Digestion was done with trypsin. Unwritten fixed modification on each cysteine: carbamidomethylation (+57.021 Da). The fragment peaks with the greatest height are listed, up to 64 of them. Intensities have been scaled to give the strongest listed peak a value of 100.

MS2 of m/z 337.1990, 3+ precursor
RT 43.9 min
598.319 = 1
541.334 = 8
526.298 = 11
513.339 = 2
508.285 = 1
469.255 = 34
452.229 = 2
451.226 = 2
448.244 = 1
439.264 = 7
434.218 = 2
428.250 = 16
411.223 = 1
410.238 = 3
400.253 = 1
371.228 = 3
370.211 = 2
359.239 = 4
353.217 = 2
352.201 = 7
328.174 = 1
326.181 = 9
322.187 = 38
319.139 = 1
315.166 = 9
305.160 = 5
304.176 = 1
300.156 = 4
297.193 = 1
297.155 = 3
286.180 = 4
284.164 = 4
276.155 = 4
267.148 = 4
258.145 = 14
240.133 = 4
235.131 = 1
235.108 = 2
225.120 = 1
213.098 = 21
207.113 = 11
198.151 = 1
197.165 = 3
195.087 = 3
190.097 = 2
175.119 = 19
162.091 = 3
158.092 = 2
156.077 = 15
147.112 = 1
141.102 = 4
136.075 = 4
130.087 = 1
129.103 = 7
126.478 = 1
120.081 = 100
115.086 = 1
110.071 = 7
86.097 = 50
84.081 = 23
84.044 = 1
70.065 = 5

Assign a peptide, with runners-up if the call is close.
KELGLFFR, 99%

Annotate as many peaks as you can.
* 120.08 = imm(F)
* 86.10 = imm(L/I)
* 322.19 = y2+
* 469.26 = y3+
* 84.08 = imm(K-NH3)
* 175.12 = y1+
* 428.25 = b4+
* 258.15 = b2+
* 541.33 = b5+
* 305.16 = y2-NH3+
* 240.13 = b2-H2O+
* 300.16 = internal ELG
* 410.24 = b4-H2O+
* 371.23 = b3+
* 452.23 = y3-NH3+
* 353.22 = b3-H2O+
* 513.34 = a5+
* 158.09 = y1-NH3+
* 400.25 = a4+
* 411.22 = b4-NH3+
* 84.04 = imm(E-H2O)
* 235.13 = y3++
* 304.18 = y2-H2O+

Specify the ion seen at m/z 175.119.
m/z 175.119 is identified as y1+, representing the last residue (R), charge 1+.

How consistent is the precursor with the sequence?
With a calculated m/z of 337.1992, the error comes to -0.5 ppm.

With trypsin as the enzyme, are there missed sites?
1 skipped, after K1.

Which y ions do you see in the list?
y1, y2 and y3.